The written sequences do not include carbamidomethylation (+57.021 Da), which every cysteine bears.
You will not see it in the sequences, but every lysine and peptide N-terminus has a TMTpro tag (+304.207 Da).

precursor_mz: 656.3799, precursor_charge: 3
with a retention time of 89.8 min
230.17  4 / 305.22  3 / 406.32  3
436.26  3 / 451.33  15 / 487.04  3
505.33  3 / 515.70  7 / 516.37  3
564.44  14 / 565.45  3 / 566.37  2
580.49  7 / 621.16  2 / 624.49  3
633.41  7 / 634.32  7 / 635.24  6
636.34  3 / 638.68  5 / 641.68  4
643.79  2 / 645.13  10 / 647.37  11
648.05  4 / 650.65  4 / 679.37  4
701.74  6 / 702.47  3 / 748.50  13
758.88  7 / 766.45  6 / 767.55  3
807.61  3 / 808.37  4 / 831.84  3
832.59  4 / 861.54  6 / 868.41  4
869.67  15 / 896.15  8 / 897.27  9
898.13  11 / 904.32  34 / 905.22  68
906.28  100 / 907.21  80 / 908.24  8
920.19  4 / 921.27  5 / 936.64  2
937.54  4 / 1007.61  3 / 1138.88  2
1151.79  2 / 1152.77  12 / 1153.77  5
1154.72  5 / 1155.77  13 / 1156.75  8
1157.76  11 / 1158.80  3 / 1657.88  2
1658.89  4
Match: MENEEFKK
Confidence in the match: very likely, 90%
Mods: only the fixed ones
Theoretical neutral mass: 1966.1015 Da
Mass error: +8.3 ppm
Bond coverage: 5 of 7
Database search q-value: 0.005
Neutral mass: 1966.118 Da
Peak identities: y1 (451.33), y4 2+ (580.49), y5 2+ (645.13), y7 2+ (766.45), b1 (436.26), b3 (679.37), b4 (808.37), b5 (937.54), b7 2+ (758.88)

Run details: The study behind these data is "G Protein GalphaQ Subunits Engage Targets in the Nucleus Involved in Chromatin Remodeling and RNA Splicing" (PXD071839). Source species: Homo sapiens. Conditions of this sample: strain: HEK293A; material: cells; extract: streptavidin pulldown of biotinylated proteins; multiplexed conditions: Galphaq(Q209L)-TurboID, Galphaq(wild type)-TurboID, TurboID-CaaX control. The enzyme used for digestion was trypsin. The mass spectrometer used was Orbitrap Fusion, with CID as the fragmentation method. The fragment scans are low resolution (about ±0.5 m/z).